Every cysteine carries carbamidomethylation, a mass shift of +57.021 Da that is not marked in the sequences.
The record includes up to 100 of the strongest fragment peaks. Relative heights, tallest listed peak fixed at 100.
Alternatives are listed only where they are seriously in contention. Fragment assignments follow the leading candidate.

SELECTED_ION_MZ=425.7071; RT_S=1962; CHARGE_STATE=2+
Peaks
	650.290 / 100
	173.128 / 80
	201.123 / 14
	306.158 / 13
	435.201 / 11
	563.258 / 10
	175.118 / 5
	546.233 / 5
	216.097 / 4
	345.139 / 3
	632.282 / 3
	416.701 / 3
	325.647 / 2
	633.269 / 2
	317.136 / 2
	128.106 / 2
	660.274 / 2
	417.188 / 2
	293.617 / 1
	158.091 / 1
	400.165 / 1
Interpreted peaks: [(175.12, "y1"), (306.16, "y2"), (435.20, "y3"), (563.26, "y4"), (650.29, "y5"), (325.65, "y5++"), (201.12, "b2"), (158.09, "y1-NH3"), (417.19, "y3-H2O"), (546.23, "y4-NH3"), (632.28, "y5-H2O"), (633.27, "y5-NH3"), (317.14, "y5-NH3++"), (173.13, "a2"), (416.70, "prec-H2O++"), (216.10, "internal SQ"), (345.14, "internal SQE")]
Suggested sequence: SLSQEMR
Estimated probability: 99%
Formula: C33H59N11O13S
Monoisotopic mass: 849.4015 Da
Precursor mass error: -2.1 ppm
Intensity explained: 98%
Cleavages seen: 5 of 6
Residues the ladder does not order: S1-L2

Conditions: Sample origin: Homo sapiens. The peptides result from digestion with trypsin. Fragmentation by HCD.